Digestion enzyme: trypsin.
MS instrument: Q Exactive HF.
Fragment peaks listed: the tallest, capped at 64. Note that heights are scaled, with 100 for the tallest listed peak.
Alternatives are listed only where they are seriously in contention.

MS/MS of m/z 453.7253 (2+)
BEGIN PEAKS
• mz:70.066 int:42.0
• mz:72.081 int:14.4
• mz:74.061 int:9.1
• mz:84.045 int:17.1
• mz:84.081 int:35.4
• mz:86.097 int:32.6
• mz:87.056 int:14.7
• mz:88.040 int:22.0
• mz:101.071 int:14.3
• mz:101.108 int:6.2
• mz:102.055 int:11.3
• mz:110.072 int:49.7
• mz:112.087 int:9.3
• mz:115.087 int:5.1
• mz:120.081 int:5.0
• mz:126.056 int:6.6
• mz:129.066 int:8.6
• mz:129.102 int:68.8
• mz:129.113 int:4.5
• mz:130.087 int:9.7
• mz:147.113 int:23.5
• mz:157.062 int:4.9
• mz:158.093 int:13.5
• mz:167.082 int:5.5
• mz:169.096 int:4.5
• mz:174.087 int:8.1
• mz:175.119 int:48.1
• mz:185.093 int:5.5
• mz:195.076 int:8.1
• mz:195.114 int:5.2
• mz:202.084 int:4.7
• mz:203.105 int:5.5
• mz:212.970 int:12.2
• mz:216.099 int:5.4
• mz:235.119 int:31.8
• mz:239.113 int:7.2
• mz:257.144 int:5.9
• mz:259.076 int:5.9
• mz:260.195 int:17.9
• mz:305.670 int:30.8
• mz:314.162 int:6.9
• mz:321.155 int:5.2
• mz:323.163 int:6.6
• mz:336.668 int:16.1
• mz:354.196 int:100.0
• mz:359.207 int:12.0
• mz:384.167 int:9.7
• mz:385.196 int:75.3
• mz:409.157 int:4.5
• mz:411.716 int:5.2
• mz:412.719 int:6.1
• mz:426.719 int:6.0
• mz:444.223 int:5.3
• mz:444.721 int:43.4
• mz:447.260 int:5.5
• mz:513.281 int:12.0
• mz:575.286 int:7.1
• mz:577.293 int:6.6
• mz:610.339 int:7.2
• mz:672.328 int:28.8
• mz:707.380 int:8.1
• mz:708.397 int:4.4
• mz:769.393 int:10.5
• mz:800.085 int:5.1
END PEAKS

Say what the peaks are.
* 175.119 = y1
* 359.207 = y3
* 575.286 = y5
* 672.328 = y6
* 336.668 = y6(2+)
* 769.393 = y7
* 385.196 = y7(2+)
* 235.119 = b2
* 158.093 = y1-NH3
* 314.162 = b3-H2O
* 444.721 = precursor-H2O(2+)
* 70.066 = P immonium
* 84.045 = E-H2O immonium
* 102.055 = E immonium
* 110.072 = H immonium
* 112.087 = R-NH3 immonium
* 129.113 = R immonium

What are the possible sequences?
  HPPSEPSR 95%

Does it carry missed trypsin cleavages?
No missed cleavages.

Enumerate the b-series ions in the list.
b2.

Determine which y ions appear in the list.
y1, y3, y5, y6 and y7.